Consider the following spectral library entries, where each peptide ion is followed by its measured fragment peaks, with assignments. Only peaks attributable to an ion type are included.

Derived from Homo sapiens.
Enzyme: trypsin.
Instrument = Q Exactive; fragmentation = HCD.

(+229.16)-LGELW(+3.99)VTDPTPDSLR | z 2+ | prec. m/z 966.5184
785.416, 100 "y7"
375.235, 49 "y3"
230.170, 37 "tag ion"
529.320, 33 "b3"
175.119, 28 "y1"
832.478, 22 "b5"
1147.620, 17 "b8"
343.255, 15 "b1"
570.288, 14 "y5-NH3"
501.325, 12 "a3"
315.260, 11 "a1"
300.119, 11 "PDS internal"
642.404, 9 "b4"
587.315, 9 "y5"
767.405, 9 "y7-H2O"
400.277, 8 "b2"
932.549, 7 "b6+i"
931.545, 6 "b6"
213.087, 6 "DP internal"
158.093, 6 "y1-NH3"
614.409, 6 "a4"
288.204, 5 "y2"
173.129, 4 "VT-CO internal"
282.109, 4 "PDS-H2O internal"
358.209, 4 "y3-NH3"
903.552, 4 "a6"
201.124, 4 "VT internal"
ID confidence: 0.90